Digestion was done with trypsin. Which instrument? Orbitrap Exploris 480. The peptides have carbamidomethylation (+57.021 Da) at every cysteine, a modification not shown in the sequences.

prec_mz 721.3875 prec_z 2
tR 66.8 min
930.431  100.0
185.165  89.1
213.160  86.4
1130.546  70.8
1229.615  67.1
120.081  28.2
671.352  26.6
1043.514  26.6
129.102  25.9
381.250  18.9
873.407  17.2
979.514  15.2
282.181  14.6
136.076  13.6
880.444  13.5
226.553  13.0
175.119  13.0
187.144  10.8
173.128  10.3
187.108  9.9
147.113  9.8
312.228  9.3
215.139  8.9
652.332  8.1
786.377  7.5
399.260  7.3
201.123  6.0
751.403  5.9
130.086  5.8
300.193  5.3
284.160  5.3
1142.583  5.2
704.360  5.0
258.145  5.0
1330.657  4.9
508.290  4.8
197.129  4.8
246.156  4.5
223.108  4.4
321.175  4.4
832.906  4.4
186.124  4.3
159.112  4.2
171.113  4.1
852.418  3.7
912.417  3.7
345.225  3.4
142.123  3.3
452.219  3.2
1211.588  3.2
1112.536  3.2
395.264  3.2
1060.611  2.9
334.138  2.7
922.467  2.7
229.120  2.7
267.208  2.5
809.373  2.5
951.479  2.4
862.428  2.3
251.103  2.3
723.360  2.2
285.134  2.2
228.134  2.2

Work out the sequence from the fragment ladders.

Charge 2+ and m/z 721.3875 put the neutral mass of the precursor at 1440.760 Da.

y fragments, read from the C-terminus, starting with one water and one proton (19.018):
y1 175.119: +156.101 = R
y2 246.156: +71.037 = A
y3 345.225: +99.069 = V
y4 508.290: +163.065 = Y
y5 671.352: +163.062 = Y
y6 786.377: +115.025 = D
y7 873.407: +87.030 = S
y8 930.431: +57.024 = G
y9 1043.514: +113.083 = L/I
y10 1130.546: +87.032 = S
y11 1229.615: +99.069 = V
The last y ion falls 212.15 short of MH+, which corresponds to a gap that may be L/I + V (this step gives no order)

b fragments, read from the N-terminus, starting with one proton (1.007):
b2 213.160: +212.153 = a gap that may be L/I + V (this step gives no order)
b3 312.228: +99.068 = V
b4 399.260: +87.032 = S

So far the sequence reads [212.153 Da]VSLGSDYYVAR, with masses in place of the unread parts. Read L as L or I.

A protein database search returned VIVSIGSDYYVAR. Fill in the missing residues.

- VI: calculated 212.152, observed 212.153
The peptide's calculated mass is 1440.761 Da.

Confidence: 0.99
Peaks accounted for:
  930.431 y(8)
  185.165 a(2)
  213.160 b(2)
  1130.546 y(10)
  1229.615 y(11)
  671.352 y(5)
  1043.514 y(9)
  381.250 b(4)-H2O
  873.407 y(7)
  282.181 int. IVS-H2O
  136.076 Imm-Y
  175.119 y(1)
  173.128 int. SI-CO
  187.108 int. VS
  312.228 b(3)
  786.377 y(6)
  399.260 b(4)
  201.123 int. SI
  300.193 int. IVS
  258.145 int. SIG
  508.290 y(4)
  246.156 y(2)
  159.112 int. VS-CO
  171.113 int. IG
  912.417 y(8)-H2O
  345.225 y(3)
  1112.536 y(10)-H2O
Further peaks fit a co-eluting peptide: ITSYVEVSLMSSK, charge 2, m/z 722.37; its peaks: y(1) 147.113, b(2) 215.139, y(3) 321.175, y(4) 452.219, y(6) 652.332, y(7) 751.403, y(8) 880.444, y(9) 979.514, y(10) 1142.583, y(12) 1330.657